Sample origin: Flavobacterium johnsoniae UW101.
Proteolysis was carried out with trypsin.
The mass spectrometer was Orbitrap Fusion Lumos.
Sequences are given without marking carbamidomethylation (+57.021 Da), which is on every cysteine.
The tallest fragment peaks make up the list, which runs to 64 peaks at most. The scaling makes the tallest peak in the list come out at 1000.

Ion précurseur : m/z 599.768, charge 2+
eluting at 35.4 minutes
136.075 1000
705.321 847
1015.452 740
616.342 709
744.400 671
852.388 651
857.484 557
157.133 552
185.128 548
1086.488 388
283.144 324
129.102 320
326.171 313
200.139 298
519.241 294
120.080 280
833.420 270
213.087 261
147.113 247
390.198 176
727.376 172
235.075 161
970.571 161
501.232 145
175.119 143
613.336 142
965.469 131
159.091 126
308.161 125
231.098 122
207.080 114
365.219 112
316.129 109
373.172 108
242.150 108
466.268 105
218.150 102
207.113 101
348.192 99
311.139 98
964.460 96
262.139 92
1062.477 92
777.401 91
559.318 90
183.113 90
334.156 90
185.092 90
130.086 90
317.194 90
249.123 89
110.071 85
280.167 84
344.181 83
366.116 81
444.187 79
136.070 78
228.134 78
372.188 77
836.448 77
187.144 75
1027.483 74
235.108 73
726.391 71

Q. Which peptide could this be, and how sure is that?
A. M[Oxidation]SMGYFTFAK
Probability correct: 99%
Runners-up: nothing close

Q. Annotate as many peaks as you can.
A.
| m/z | ion |
|---|---|
| 120.080 | imm F |
| 129.102 | y1-H2O |
| 130.086 | y1-NH3 |
| 136.075 | imm Y |
| 147.113 | y1 |
| 200.139 | y2-H2O |
| 207.080 | a2 |
| 218.150 | y2 |
| 235.075 | b2 |
| 348.192 | y3-NH3 |
| 365.219 | y3 |
| 366.116 | b3 |
| 466.268 | y4 |
| 613.336 | y5 |
| 833.420 | y7 |
| 964.460 | y8 |
Probable second peptide in the scan: IAYFWEQDK/2 at m/z 600.29, with b2 185.128, y2 262.139, y3 390.198, y4 519.241, y5 705.321, y6 852.388, y7 1015.452, y8 1086.488